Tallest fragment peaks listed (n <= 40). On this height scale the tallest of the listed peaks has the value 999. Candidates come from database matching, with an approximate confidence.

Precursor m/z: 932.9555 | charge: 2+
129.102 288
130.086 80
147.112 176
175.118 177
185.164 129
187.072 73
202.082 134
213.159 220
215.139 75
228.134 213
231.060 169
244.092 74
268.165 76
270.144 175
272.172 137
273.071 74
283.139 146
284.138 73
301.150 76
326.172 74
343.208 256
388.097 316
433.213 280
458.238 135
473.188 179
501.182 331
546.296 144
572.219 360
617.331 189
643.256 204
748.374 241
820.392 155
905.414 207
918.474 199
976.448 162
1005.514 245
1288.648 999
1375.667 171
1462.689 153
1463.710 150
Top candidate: SSLNSSPWSGLMALGNSR via the M+1 peak
Probability correct: 0.90
Modifications: none
Formula: C78H126N24O27S
Calculated monoisotopic mass: 1862.8945 Da
Protein: Dolichyl-diphosphooligosaccharide--protein glycosyltransferase subunit STT3B (STT3B, Q8TCJ2)
Species: Homo sapiens
Neutral mass: 1863.896 Da (M+1 peak)
Matched peaks: 175.118 y1; 270.144 b3-H2O; 433.213 y4; 546.296 y5; 617.331 y6; 748.374 y7; 918.474 y9; 1005.514 y10; 1288.648 y12; 1375.667 y13; 1462.689 y14

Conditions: The origin of the sample is Homo sapiens. Experimental condition: clinical group: rheumatoid arthritis; material: CD4+ T cells; treatment: tocilizumab; time: 4 months; method: LC-MS/MS Q Exactive. Digestion: trypsin. Peptides were fragmented with HCD.